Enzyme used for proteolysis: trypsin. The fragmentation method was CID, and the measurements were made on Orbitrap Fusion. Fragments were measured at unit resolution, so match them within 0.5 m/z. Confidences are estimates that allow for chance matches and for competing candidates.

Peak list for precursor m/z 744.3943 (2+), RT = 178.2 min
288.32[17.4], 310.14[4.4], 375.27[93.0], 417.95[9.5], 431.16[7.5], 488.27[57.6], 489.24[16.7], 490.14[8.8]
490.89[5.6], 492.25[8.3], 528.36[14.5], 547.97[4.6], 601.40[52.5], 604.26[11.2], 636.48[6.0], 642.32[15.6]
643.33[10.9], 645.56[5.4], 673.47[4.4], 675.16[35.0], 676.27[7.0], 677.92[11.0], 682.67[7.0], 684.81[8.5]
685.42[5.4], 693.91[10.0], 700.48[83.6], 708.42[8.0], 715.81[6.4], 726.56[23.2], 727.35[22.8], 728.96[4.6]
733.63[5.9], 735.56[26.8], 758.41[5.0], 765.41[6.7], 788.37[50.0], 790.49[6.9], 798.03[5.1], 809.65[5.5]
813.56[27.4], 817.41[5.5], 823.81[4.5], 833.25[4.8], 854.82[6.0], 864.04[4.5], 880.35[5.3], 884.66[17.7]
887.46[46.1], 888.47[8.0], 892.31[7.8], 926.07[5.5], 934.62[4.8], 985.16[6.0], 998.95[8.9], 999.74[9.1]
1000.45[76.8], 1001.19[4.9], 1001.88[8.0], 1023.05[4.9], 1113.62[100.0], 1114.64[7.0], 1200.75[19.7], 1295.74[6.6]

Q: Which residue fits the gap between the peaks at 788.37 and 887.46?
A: The match is valine (V): gap 99.09, residue mass 99.07.

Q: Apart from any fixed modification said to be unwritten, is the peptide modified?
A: Yes, the peptide has acetylation on the N-terminus.

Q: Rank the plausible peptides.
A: (ac)-MEDADAIVLLSLR, probability 99%

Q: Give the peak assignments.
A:
m/z 288.32: y2
m/z 375.27: y3
m/z 417.95: b3
m/z 488.27: y4
m/z 601.40: y5
m/z 604.26: b5
m/z 675.16: b6
m/z 676.27: b6 isotope
m/z 682.67: y6-H2O
m/z 700.48: y6
m/z 735.56: p-H2O^2
m/z 788.37: b7
m/z 813.56: y7
m/z 884.66: y8
m/z 887.46: b8
m/z 888.47: b8 isotope
m/z 999.74: y9
m/z 1000.45: b9
m/z 1113.62: b10
m/z 1114.64: b10 isotope
m/z 1200.75: b11
m/z 1295.74: b12-H2O

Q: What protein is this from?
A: Coiled-coil domain-containing protein 22 homolog (PAPYR_5025, A0ABQ8UIC3), residues 1 to 13.